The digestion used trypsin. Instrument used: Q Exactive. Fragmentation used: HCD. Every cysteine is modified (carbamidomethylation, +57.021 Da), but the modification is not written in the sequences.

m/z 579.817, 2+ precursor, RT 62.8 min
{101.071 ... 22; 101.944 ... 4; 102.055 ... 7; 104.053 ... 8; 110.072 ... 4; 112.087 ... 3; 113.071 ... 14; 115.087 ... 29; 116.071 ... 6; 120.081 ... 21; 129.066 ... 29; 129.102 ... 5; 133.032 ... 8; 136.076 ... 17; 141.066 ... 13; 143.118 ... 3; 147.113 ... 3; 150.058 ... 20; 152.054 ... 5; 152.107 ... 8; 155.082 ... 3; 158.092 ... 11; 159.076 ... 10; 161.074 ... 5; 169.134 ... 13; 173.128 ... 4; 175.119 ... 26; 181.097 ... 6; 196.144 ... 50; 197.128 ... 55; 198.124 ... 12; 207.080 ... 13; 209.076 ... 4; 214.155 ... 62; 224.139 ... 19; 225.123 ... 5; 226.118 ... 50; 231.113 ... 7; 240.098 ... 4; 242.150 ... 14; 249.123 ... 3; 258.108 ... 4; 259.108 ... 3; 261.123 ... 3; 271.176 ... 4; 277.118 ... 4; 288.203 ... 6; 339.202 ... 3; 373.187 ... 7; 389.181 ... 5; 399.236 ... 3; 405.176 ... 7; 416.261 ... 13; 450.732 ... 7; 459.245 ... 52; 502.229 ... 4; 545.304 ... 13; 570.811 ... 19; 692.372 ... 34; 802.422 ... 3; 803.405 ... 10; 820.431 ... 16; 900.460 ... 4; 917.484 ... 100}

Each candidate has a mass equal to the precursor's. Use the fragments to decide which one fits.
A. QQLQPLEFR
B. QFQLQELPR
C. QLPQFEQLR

C
Totals of matched b and y ions: 1 for A, 1 for B and 10 for C.

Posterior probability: 99%
Identified fragments:
m/z 917.48: y(7)
m/z 214.16: a(2)
m/z 459.25: y(7) 2+
m/z 226.12: int. PQ
m/z 692.37: y(5)
m/z 175.12: y(1)
m/z 101.07: a(1)
m/z 120.08: F immonium
m/z 570.81: p-H2O 2+
m/z 224.14: b(2)-H2O
m/z 820.43: y(6)
m/z 242.15: b(2)
m/z 545.30: y(4)
m/z 416.26: y(3)
m/z 198.12: int. PQ-CO
m/z 158.09: y(1)-NH3
m/z 803.41: y(6)-NH3
m/z 450.73: y(7)-NH3 2+
m/z 405.18: int. QFE
m/z 102.06: E immonium
m/z 373.19: int. PQF
m/z 288.20: y(2)
m/z 225.12: b(2)-NH3
m/z 271.18: y(2)-NH3
m/z 277.12: int. FE
m/z 240.10: int. EQ-H2O
m/z 258.11: int. EQ
m/z 900.46: y(7)-NH3
m/z 502.23: int. PQFE
m/z 802.42: y(6)-H2O
m/z 112.09: R-NH3 immonium
m/z 249.12: int. FE-CO
m/z 399.24: y(3)-NH3
m/z 259.11: int. FE-H2O
m/z 339.20: b(3)